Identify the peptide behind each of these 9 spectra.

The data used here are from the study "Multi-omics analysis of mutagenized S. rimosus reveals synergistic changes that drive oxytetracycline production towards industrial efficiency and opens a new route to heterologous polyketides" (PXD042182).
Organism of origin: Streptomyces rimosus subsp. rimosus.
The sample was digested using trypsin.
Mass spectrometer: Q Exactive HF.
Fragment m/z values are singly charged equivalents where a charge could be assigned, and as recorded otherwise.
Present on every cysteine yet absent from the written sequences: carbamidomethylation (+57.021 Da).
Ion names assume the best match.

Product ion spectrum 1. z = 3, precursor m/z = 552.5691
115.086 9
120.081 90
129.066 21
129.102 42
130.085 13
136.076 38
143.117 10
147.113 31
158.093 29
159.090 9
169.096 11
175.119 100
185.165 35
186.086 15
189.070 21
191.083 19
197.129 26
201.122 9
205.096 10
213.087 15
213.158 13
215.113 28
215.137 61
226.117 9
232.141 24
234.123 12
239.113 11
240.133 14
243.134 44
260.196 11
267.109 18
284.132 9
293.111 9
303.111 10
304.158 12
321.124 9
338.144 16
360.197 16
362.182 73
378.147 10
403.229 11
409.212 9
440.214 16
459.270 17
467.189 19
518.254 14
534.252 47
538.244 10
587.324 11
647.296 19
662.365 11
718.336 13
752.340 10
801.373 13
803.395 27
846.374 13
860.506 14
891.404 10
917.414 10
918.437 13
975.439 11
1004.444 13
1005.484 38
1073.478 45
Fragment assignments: immonium F 120.081, y_1-H2O 129.102, y_1 147.113, b_2 189.070, y_7 846.374, y_1-NH3 130.085, y_9 1004.444, y_4 538.244, y_8 917.414, y_3 409.212
ID: MGMNFASAGNHEFDK
Confidence: 99%

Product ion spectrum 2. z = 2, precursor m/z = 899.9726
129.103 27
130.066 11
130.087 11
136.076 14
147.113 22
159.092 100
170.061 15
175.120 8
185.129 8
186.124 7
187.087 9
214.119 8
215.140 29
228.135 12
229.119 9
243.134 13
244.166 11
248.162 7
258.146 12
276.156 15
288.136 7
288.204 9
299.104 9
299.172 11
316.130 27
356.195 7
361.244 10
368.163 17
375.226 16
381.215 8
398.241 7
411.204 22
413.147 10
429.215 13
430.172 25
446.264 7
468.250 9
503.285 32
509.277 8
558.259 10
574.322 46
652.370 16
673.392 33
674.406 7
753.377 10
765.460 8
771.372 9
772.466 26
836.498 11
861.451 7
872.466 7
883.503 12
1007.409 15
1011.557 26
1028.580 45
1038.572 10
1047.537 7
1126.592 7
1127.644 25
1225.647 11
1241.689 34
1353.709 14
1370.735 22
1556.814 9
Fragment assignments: immonium W 159.092, y_6 574.322, y_10 1028.580, y_12 1241.689, y_7 673.392, y_5 503.285, a_2 215.140, y_1-H2O 129.103, int WE 316.130, y_10-NH3 1011.557, y_8 772.466, int WEN 430.172, y_11 1127.644, y_1 147.113, y_13 1370.735, b_3-H2O 411.204, y_3 375.226, y_2 276.156, y_13-NH3 1353.709, b_2 243.134, b_3 429.215, int VQ 228.135, y_2-H2O 258.146, int VAGA 299.172, y_1-NH3 130.087, b_4 558.259, b_6 771.372, int VE 229.119, y_14 1556.814, int NV 214.119, y_4 446.264, int QVVA 398.241, int NV-CO 186.124, int VQQ 356.195, int WE-CO 288.136
ID: EIWENVQQVVAGAVEK
Confidence: 99%

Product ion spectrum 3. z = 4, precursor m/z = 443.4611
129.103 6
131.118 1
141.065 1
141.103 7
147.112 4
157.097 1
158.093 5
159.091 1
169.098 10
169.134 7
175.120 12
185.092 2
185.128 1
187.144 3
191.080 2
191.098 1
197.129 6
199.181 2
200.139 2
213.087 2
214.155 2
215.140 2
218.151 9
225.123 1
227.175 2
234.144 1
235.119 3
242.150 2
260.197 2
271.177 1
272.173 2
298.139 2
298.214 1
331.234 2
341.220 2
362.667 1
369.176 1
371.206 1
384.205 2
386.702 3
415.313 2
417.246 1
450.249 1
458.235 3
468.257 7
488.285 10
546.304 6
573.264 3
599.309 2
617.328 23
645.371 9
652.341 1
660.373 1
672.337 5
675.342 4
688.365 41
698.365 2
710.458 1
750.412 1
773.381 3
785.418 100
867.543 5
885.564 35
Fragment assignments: y_4 468.257, y_1-H2O 129.103, a_2 158.093, y_1 147.112, y_6 698.365, y_5 599.309, y_3 371.206, y_4-H2O 450.249, y_2 234.144
ID: NANSAYHDTVVMPHSK
Confidence: 90%

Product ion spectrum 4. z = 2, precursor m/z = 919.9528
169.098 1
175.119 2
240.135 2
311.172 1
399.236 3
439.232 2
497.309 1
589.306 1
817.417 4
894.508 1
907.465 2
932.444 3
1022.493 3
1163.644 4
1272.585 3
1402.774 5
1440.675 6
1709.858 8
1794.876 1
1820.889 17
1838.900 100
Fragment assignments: precursor 1838.900, y_16 1709.858, y_14 1440.675, y_7 817.417, y_12 1272.585, b_10 1022.493, b_3 399.236, y_8 932.444, b_9 907.465, y_1 175.119, y_5 589.306
ID: ELRPAPGADDVENATQR
Confidence: 90%

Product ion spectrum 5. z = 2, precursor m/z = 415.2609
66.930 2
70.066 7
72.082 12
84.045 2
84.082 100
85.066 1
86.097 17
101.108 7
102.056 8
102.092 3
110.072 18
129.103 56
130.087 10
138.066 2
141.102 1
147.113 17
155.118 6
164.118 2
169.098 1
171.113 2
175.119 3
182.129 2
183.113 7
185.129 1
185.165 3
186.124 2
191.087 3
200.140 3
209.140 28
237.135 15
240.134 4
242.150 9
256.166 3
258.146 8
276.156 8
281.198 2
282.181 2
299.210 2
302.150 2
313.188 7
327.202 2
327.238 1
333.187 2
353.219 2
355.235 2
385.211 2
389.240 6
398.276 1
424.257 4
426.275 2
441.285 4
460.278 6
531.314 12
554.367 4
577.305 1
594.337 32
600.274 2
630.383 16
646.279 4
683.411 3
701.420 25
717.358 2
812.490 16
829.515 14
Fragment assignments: immonium K-NH3 84.082, y_1-H2O 129.103, y_7 701.420, y_1 147.113, immonium L/I 86.097, y_6 630.383, precursor 829.515, immonium V 72.082, y_5 531.314, y_1-NH3 130.087, int AVA 242.150, y_2 276.156, y_2-H2O 258.146, immonium E 102.056, int AVAA 313.188, b_2-NH3 183.113, a_1 101.108, y_4 460.278, y_3 389.240, b_5 441.285, b_5-NH3 424.257, b_6 554.367, b_2 200.140, int AAL 256.166, b_7 683.411, int AALE 385.211, b_3-NH3 282.181, b_3 299.210, int VAAL 355.235, immonium E-H2O 84.045, b_2-H2O 182.129, b_3-H2O 281.198, b_4-NH3 353.219
ID: KAVAALEK
Confidence: 99%

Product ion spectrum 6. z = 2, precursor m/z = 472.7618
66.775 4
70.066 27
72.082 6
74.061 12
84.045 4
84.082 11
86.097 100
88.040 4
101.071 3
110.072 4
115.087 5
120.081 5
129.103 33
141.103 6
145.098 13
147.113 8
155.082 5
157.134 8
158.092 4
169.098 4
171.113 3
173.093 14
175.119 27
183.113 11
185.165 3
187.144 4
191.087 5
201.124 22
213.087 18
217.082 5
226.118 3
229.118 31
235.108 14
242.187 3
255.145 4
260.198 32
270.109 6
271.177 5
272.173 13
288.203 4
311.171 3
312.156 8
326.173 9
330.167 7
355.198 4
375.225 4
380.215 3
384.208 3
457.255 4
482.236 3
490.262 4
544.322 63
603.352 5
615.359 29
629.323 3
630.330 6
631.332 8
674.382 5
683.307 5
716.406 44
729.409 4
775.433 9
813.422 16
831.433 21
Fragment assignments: immonium L/I 86.097, y_5 544.322, y_7 716.406, b_2 229.118, y_6 615.359, y_1 175.119, a_2 201.124, y_8 831.433, y_8-H2O 813.422, int TA 173.093, int TA-CO 145.098, immonium T 74.061, b_3-H2O 312.156, b_3 330.167, int DT 217.082, int TA-H2O 155.082, y_2-NH3 271.177, immonium Q-NH3 84.045, y_2 288.203, y_1-NH3 158.092, immonium D 88.040, immonium Q 101.071
ID: LDTAAGQLR
Confidence: 99%

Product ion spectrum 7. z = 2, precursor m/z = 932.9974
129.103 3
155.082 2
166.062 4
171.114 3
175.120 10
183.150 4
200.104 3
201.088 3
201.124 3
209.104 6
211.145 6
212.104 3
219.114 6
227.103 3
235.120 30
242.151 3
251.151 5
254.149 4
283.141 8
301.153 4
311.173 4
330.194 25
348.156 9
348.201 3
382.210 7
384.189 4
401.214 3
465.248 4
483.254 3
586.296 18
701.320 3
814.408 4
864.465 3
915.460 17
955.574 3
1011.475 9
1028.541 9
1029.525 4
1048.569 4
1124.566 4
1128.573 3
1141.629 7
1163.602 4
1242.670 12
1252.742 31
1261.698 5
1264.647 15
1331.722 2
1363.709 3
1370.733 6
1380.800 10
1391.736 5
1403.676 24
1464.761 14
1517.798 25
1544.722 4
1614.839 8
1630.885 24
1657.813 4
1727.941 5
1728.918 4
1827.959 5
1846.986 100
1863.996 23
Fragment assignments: b_2 235.120, y_13 1517.798, b_3-H2O 330.194, y_14 1630.885, y_5 586.296, y_8 915.460, y_11 1242.670, y_1 175.120, y_9 1028.541, int NAP 283.141, y_10 1141.629, y_12 1370.733, y_15 1727.941, b_11-H2O 1261.698, y_3-NH3 384.189, y_7 814.408, y_15^2+ 864.465, y_3 401.214, b_3 348.201, y_6 701.320
ID: HPLFQTLLTLDNAPER
Confidence: 99%

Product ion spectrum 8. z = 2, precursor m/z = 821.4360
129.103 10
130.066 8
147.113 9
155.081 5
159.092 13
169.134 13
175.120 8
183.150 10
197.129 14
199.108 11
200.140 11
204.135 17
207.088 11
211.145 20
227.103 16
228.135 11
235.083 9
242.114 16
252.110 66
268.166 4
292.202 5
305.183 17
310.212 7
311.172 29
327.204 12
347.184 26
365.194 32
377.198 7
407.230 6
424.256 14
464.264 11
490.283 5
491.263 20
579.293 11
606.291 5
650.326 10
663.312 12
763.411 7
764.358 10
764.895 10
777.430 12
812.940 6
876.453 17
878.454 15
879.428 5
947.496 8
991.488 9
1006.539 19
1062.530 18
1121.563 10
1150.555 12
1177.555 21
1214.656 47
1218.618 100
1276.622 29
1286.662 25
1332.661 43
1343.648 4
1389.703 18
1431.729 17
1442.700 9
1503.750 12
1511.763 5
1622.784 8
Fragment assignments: y_11 1218.618, y_12 1332.661, int PVN 311.172, b_2 211.145, y_9 1006.539, y_13 1431.729, b_4 424.256, y_7 777.430, a_2 183.150, y_14^2+ 764.895, y_10 1121.563, y_1 175.120, y_3 377.198, b_3 310.212, b_4-NH3 407.230, b_3-H2O 292.202, y_14-NH3 1511.763, y_4 490.283
ID: IPVNPDQTSSIIAMR
Confidence: 99%

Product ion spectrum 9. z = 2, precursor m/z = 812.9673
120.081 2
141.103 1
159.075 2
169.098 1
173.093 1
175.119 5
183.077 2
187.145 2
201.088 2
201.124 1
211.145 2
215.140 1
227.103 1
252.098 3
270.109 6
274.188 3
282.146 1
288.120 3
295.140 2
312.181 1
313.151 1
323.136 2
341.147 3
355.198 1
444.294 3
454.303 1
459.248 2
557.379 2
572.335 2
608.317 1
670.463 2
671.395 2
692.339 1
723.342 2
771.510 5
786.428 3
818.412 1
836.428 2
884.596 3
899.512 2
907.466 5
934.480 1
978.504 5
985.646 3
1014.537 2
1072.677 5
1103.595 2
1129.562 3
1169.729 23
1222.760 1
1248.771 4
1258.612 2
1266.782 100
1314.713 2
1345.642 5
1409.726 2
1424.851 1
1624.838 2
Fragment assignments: y_12 1266.782, y_11 1169.729, b_3-H2O 270.109, y_1 175.119, y_7 771.510, y_10 1072.677, y_12-H2O 1248.771, b_3 288.120, b_4-H2O 341.147, y_2 274.188, y_9 985.646, y_8 884.596, y_4 444.294, b_2 201.088, int TL-CO 187.145, y_5 557.379, b_2-H2O 183.077, int AS 159.075, y_6 670.463, a_2 173.093, int TL 215.140, int AP-CO 141.103, y_14 1424.851, int PPS 282.146, int AP 169.098
ID: EASAPPSTLTLLGLVR
Confidence: 99%